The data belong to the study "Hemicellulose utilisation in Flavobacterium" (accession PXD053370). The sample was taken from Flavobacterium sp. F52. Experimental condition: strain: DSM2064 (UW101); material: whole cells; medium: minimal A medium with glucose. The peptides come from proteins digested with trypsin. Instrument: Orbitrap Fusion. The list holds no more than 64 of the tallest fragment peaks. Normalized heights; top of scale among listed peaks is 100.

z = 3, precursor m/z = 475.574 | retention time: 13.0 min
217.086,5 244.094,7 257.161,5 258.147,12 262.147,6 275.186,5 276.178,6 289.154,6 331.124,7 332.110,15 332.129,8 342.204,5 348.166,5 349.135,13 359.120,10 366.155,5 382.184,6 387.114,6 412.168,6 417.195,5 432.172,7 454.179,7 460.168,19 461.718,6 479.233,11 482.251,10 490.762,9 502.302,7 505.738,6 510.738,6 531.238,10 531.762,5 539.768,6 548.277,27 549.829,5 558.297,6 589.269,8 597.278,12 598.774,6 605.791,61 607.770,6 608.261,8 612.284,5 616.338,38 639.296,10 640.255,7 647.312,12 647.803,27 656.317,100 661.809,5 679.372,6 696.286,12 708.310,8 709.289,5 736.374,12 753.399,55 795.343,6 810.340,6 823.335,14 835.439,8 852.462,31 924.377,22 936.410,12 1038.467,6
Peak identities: 502.302: y4 | 616.338: y5 +N | 753.399: y6 +H | 852.462: y7 +V | 490.762: y8^2 +Q | 548.277: y9^2 +D | 605.791: y10^2 +D | 656.317: y11^2 +T | 257.161: y2-H2O | 258.147: y2-NH3 | 736.374: y6-NH3 | 835.439: y7-NH3 | 482.251: y8-NH3^2 | 539.768: y9-NH3^2 | 597.278: y10-NH3^2 | 647.312: y11-H2O^2 | 647.803: y11-NH3^2 | 359.120: internal-DDQ | 460.168: internal-TDDQ | 479.233: internal-QVHN
Candidate peptides:
  LTDDQVHNNIQK (prob. 99%)
Molecular formula: C59H97N19O22; Theoretical neutral mass: 1423.7056 Da; Matched intensity: 59%; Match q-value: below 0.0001; Neutral mass: 1423.700 Da; Stretches of unproven order: N9-K12